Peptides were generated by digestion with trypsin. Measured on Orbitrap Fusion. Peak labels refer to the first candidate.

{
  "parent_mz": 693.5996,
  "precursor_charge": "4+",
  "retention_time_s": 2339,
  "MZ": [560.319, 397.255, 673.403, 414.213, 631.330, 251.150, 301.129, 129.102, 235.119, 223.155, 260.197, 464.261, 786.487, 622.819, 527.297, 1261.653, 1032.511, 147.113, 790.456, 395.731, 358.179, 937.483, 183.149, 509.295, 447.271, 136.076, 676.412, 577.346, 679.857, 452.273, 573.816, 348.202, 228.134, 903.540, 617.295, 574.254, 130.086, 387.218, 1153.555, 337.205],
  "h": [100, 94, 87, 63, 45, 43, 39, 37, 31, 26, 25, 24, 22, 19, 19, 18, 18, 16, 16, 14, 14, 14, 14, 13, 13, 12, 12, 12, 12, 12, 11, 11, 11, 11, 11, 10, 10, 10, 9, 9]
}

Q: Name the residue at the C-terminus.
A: It is lysine (K).

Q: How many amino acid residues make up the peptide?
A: Number of residues: 23.

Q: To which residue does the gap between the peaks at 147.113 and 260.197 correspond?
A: The peaks are 113.084 apart, matching leucine or isoleucine (L/I) with residue mass 113.084.

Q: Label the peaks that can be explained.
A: y1 (147.113), y2 (260.197), y3 (397.255), y4 (560.319), y5 (673.403), y5++ (337.205), y6 (786.487), y7 (937.483), y9 (1153.555), b4 (464.261), b5 (577.346), b6 (676.412), b7 (790.456), b7++ (395.731), b8 (903.540), b8++ (452.273), b9++ (509.295), b10++ (573.816), b11 (1261.653), b11++ (631.330), b12++ (679.857), y1-H2O (129.102), y1-NH3 (130.086), b7-NH3++ (387.218), b11-NH3++ (622.819), internal HL-CO (223.155), internal NL (228.134), internal PH (235.119), internal HL (251.150), internal YH (301.129), internal PHL (348.202), internal PLM[Oxidation] (358.179), internal LYH (414.213), internal PHLV (447.271), internal LLYH (527.297), internal PLM[Oxidation]SE (574.254), imm Y (136.076)

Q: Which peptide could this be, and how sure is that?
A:
#1 KTPHLVNLNEDPLM[Oxidation]SEC[Trioxidation]LLYHIK - very likely

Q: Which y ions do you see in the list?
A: y1, y2, y3, y4, y5, y6, y7 and y9.

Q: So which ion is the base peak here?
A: m/z 560.319 is labelled y4, which refers to the last 4 residues (YHIK), charge 1+.